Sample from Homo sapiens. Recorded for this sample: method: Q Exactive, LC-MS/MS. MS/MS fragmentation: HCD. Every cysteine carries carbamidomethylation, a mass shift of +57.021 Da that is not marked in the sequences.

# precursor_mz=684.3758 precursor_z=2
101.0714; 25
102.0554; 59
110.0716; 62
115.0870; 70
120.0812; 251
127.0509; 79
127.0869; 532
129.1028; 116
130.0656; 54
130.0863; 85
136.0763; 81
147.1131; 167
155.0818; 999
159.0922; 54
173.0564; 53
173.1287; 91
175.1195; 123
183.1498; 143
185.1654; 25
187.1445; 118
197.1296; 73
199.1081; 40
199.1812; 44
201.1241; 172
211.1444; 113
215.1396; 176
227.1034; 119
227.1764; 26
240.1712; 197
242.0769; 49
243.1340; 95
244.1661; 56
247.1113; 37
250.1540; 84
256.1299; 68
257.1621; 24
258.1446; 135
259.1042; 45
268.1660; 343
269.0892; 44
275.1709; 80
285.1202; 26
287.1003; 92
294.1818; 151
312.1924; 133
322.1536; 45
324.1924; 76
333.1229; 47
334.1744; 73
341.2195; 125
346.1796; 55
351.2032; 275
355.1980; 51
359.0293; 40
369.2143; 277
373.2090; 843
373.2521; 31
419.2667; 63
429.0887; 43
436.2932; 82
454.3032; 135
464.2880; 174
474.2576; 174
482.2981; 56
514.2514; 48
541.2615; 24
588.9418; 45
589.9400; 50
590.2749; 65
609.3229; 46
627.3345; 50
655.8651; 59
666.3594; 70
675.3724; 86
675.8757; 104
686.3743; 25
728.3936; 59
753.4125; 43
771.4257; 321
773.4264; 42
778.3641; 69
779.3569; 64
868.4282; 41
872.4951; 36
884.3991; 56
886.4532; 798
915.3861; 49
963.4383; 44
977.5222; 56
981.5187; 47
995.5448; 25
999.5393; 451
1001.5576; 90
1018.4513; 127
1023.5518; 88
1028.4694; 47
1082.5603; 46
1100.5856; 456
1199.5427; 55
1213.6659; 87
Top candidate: GPLTLN(+0.98)SPLTPEK (prob. 99%)
PTMs: deamidation on N6 | Monoisotopic mass: 1366.7344 Da | Precursor mass error: +1.9 ppm | Protein: Aldehyde oxidase (AOX1, Q06278) | Position in protein: 1298-1310
Fragment annotation:
* 102.06 = E immonium
* 127.09 = a2
* 129.10 = y1-H2O
* 130.09 = y1-NH3
* 147.11 = y1
* 155.08 = b2
* 183.15 = internal PL-CO
* 187.14 = internal LT-CO
* 197.13 = internal LT-H2O
* 199.11 = internal TP
* 211.14 = internal PL
* 215.14 = internal LT
* 227.10 = internal PE
* 240.17 = a3
* 250.15 = b3-H2O
* 258.14 = y2-H2O
* 268.17 = b3
* 294.18 = internal PLT-H2O
* 312.19 = internal PLT
* 341.22 = a4
* 351.20 = b4-H2O
* 355.20 = y3-H2O
* 369.21 = b4
* 373.21 = y3
* 454.30 = a5
* 464.29 = b5-H2O
* 474.26 = y4
* 482.30 = b5
* 627.33 = internal PLTLN(+0.98)S
* 655.87 = y12 2+
* 675.37 = parent-H2O 2+
* 675.88 = parent-H2O 2+ isotope
* 753.41 = y7-H2O
* 771.43 = y7
* 886.45 = y8
* 981.52 = y9-H2O
* 995.54 = b10
* 999.54 = y9
* 1100.59 = y10
* 1213.67 = y11